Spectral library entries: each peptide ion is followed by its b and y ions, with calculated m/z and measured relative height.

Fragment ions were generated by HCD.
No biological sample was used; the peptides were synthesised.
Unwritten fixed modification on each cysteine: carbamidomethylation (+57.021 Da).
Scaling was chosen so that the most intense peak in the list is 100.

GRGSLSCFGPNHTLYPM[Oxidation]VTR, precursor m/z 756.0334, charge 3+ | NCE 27
686.315 : 100 b(13)^2;
635.791 : 91 b(12)^2;
895.471 : 81 y(7);
996.518 : 76 y(8);
742.857 : 73 b(14)^2;
824.388 : 72 b(15)^2;
619.323 : 57 y(5);
782.387 : 56 y(6);
1133.516 : 51 b(11);
922.420 : 48 b(9);
672.840 : 35 y(11)^2;
567.292 : 32 y(9)^2;
701.351 : 29 y(12)^2;
865.398 : 24 b(8);
175.119 : 21 y(1);
1026.985 : 18 y(18)^2;
1046.491 : 12 b(19)^2;
1270.575 : 12 b(12);
946.433 : 10 b(17)^2;
276.167 : 8 y(2)

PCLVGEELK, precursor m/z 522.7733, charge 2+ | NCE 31
787.456 : 100 y(7);
258.091 : 92 b(2);
947.487 : 79 y(8);
674.372 : 56 y(6);
371.175 : 54 b(3);
575.304 : 52 y(5);
147.113 : 49 y(1);
260.197 : 47 y(2);
470.243 : 23 b(4);
785.350 : 19 b(7);
474.247 : 14 y(8)^2;
656.307 : 12 b(6);
389.239 : 10 y(3);
898.434 : 6 b(8);
518.282 : 5 y(4)

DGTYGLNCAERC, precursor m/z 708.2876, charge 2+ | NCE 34
979.408 : 100 y(8);
809.303 : 75 y(6);
274.103 : 56 b(3);
335.150 : 40 y(2);
695.260 : 37 y(5);
535.229 : 31 y(4);
922.387 : 27 y(7);
1142.472 : 26 y(9);
464.192 : 20 y(3);
179.048 : 16 y(1);
173.056 : 15 b(2);
494.188 : 6 b(5);
571.740 : 3 y(9)^2;
405.155 : 2 y(6)^2;
607.272 : 1 b(6);
461.697 : 1 y(7)^2;
437.167 : 1 b(4);
1243.519 : 1 y(10);
1237.527 : 1 b(11);
490.208 : 1 y(8)^2;
721.315 : 1 b(7);
881.346 : 1 b(8)

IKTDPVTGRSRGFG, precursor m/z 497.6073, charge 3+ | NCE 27
625.318 : 100 y(12)^2;
517.281 : 61 y(10)^2;
689.365 : 16 y(13)^2;
574.794 : 9 y(11)^2;
242.186 : 8 b(2);
458.261 : 3 b(4);
755.430 : 2 b(7);
343.234 : 1 b(3);
468.754 : 1 y(9)^2;
523.262 : 1 y(5);
419.220 : 1 y(8)^2;
436.230 : 1 y(4)

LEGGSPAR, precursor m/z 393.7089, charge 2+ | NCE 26
544.284 : 100 y(6);
673.326 : 31 y(7);
243.134 : 24 b(2);
343.209 : 9 y(3);
175.119 : 6 y(1);
487.262 : 5 y(5);
244.135 : 2 y(5)^2;
215.624 : 1 y(4)^2

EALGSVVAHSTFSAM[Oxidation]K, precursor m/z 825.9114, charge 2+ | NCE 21
995.461 : 100 y(9);
1094.530 : 92 y(10);
725.872 : 84 y(14)^2;
924.424 : 75 y(8);
787.365 : 56 y(7);
864.457 : 37 b(9);
669.330 : 33 y(13)^2;
656.361 : 31 b(7);
452.217 : 30 y(4);
727.398 : 30 b(8);
557.293 : 29 b(6);
1199.605 : 26 b(12);
752.859 : 21 b(15)^2;
294.148 : 20 y(2);
761.390 : 19 y(15)^2;
365.185 : 18 y(3);
640.819 : 17 y(12)^2;
1337.652 : 17 y(13);
147.113 : 16 y(1);
599.286 : 15 y(5);
1193.598 : 15 y(11);
201.087 : 14 b(2);
1357.675 : 13 b(14);
1504.710 : 12 b(15);
458.225 : 12 b(5);
700.333 : 12 y(6);
314.171 : 10 b(3);
597.303 : 8 y(11)^2

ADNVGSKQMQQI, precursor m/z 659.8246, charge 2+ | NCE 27
919.467 : 100 y(8);
301.114 : 57 b(3);
1059.489 : 53 b(10);
260.160 : 30 y(2);
400.183 : 24 b(4);
594.277 : 21 b(11)^2;
931.430 : 20 b(9);
1018.535 : 16 y(9);
800.390 : 16 b(8);
862.445 : 15 y(7);
132.102 : 12 y(1);
187.071 : 9 b(2)

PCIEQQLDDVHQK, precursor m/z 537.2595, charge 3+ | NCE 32
741.353 : 100 y(6);
500.217 : 88 b(4);
371.175 : 85 b(3);
371.180 : 85 y(6)^2;
258.091 : 81 b(2);
147.113 : 68 y(1);
628.276 : 55 b(5);
412.230 : 54 y(3);
854.437 : 44 y(7);
511.299 : 37 y(4);
626.326 : 33 y(5);
756.334 : 32 b(6);
275.171 : 24 y(2)

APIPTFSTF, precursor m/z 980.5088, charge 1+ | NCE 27
699.335 : 100 y(6);
627.350 : 8 b(6);
812.419 : 5 y(7);
714.382 : 5 b(7);
480.282 : 4 b(5);
282.181 : 4 b(3);
501.234 : 4 y(4);
815.430 : 4 b(8);
169.097 : 3 b(2);
379.234 : 2 b(4);
267.134 : 2 y(2);
909.472 : 2 y(8);
602.282 : 1 y(5);
354.166 : 1 y(3)

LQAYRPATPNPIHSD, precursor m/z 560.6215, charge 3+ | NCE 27
719.857 : 100 y(13)^2;
242.150 : 32 b(2);
358.136 : 15 y(3);
783.887 : 15 y(14)^2;
684.339 : 13 y(12)^2;
568.273 : 12 y(5);
390.188 : 12 y(7)^2;
779.368 : 9 y(7);
313.187 : 7 b(3);
901.489 : 7 b(8);
134.045 : 6 y(1);
451.248 : 4 b(8)^2;
221.077 : 4 y(2);
602.807 : 3 y(11)^2;
1048.506 : 2 y(10);
524.757 : 2 y(10)^2;
284.640 : 2 y(5)^2;
800.441 : 2 b(7);
730.394 : 2 b(13)^2;
400.724 : 1 b(7)^2

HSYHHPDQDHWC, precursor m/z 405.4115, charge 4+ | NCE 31
525.220 : 100 b(4);
225.098 : 49 b(2);
559.226 : 44 b(9)^2;
662.279 : 42 b(5);
388.162 : 40 b(3);
331.643 : 38 b(5)^2;
179.048 : 32 y(1);
437.683 : 29 b(7)^2;
1117.445 : 16 b(9);
292.125 : 15 b(7)^3;
627.755 : 9 b(10)^2;
501.712 : 8 b(8)^2;
874.359 : 7 b(7);
418.839 : 7 b(10)^3;
365.128 : 4 y(2);
1002.418 : 3 b(8);
263.114 : 2 b(4)^2;
860.299 : 2 y(6)